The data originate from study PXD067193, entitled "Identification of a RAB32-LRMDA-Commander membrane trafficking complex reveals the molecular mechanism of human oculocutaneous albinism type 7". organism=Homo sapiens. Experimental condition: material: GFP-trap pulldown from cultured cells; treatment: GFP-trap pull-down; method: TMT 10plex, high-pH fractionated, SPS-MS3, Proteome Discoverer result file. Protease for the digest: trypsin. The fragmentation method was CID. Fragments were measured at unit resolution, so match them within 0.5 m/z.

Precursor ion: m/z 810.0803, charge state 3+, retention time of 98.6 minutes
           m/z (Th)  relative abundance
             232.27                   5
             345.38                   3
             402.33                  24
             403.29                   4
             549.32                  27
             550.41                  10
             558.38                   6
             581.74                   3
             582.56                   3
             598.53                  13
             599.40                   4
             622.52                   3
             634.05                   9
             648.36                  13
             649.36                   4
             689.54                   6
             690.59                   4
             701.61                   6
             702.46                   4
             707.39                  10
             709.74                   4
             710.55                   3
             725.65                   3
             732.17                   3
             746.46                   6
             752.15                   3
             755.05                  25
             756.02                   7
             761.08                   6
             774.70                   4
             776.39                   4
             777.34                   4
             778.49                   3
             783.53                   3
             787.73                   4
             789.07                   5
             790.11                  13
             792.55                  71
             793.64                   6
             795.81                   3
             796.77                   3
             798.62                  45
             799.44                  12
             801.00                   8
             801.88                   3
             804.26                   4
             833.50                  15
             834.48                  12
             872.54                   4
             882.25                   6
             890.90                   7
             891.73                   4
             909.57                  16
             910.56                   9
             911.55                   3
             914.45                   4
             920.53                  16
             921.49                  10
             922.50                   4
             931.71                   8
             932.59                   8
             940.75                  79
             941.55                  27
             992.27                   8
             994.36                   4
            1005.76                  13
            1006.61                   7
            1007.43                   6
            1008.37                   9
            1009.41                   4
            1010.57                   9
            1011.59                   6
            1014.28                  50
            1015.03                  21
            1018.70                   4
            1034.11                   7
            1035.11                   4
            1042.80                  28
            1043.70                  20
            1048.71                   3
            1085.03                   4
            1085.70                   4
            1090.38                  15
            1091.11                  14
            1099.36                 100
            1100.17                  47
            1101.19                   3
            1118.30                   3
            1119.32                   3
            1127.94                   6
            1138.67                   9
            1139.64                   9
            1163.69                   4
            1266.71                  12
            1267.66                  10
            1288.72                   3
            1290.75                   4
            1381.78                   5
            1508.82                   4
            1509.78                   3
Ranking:
#1 (+229.16)-SLQMGYTQGANQSGQVFGLGR [0.90]
Modified residues: a TMT 6/10/11-plex tag on the N-terminus | Explained intensity: 52% | Backbone bonds with an ion: 17 of 20 | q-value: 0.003 | Protein's organism: Homo sapiens | Neutral mass: 2427.219 Da | Termini: one end was not made by the enzyme
Annotation: 232.27 y2; 402.33 y4 or a2; 549.32 y5; 550.41 y5 isotope; 558.38 b3; 581.74 y11++; 598.53 b9++; 634.05 b10++; 648.36 y6; 649.36 y6 isotope; 689.54 b4; 746.46 b5; 755.05 b12++; 776.39 y7; 798.62 b13++; 833.50 y8; 909.57 b6; 910.56 b6 isotope; 920.53 y9; 921.49 y9 isotope; 940.75 b16++; 1010.57 b7; 1011.59 b7 isotope; 1014.28 b17++; 1042.80 b18++; 1048.71 y10; 1099.36 b19++; 1138.67 b8; 1266.71 b10; 1267.66 b10 isotope; 1290.75 y13; 1508.82 b12; 1509.78 b12 isotope